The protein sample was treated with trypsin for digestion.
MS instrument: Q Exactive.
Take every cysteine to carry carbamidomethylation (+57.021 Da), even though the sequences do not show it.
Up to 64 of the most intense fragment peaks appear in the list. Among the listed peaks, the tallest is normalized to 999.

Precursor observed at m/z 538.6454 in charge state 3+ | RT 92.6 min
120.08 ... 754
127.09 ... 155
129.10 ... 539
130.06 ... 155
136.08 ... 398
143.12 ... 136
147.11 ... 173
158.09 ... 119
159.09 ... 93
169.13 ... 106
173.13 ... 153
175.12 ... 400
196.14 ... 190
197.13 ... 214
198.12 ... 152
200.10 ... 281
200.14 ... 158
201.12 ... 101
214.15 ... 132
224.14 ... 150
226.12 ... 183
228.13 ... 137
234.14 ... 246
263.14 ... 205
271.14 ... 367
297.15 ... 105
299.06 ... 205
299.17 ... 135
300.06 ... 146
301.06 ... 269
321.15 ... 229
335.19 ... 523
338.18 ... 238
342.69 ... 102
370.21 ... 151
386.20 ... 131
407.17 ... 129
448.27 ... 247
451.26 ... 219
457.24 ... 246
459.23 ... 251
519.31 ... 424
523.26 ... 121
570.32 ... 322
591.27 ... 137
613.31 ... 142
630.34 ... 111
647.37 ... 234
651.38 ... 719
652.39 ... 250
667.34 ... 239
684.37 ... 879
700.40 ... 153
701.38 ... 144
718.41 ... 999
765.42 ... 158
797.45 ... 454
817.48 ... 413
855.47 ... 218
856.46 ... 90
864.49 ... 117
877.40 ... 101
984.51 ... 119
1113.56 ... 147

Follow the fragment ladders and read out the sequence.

Charge 3+ and m/z 538.6454 put the neutral mass of the precursor at 1612.914 Da.

y ions read from the C-terminal end; the starting point is water plus a proton (19.018):
y1 147.11: +128.09 = K
y2 234.14: +87.03 = S
y3 335.19: +101.05 = T
y4 448.27: +113.08 = L/I
y5 519.31: +71.04 = A
y6 647.37: +128.06 = Q
y7 718.41: +71.04 = A
y8 817.48: +99.07 = V
End of the y ladder to MH+: 796.44 = a gap, not read here

For the b series, read from the N-terminus and start from a proton (1.007):
b2 200.14: +199.13 = tentatively A + K, order unknown
b? 386.20: +186.06 = tentatively W, or A + D, or E + G, order unknown
b? 457.24: +71.04 = A
b? 570.32: +113.08 = L/I
b? 684.37: +114.05 = N
b? 797.45: +113.08 = L/I

So far the sequence reads [199.13 Da][186.06 Da]ALNLVAQALTSK, with masses in place of the unread parts. Mass does not tell L from I, so L stands for either.

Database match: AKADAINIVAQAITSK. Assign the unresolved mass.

AK weighs 199.132, for the gap of 199.13.
AD weighs 186.064, for the gap of 186.06.
Its calculated mass is 1612.915 Da, and the precursor gives 1612.914.

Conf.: high
Identified fragments: 147.11 y1, 234.14 y2, 335.19 y3, 448.27 y4, 519.31 y5, 647.37 y6, 718.41 y7, 817.48 y8, 200.14 b2, 386.20 b4, 457.24 b5, 570.32 b6, 684.37 b7, 342.69 b7++, 797.45 b8, 129.10 y1-H2O, 159.09 y3-H2O++, 630.34 y6-NH3, 700.40 y7-H2O, 701.38 y7-NH3, 127.09 b3-H2O++, 667.34 b7-NH3, 200.10 internal AQ, 228.13 internal IN, 271.14 internal AQA, 299.17 internal AIN, 370.21 internal VAQA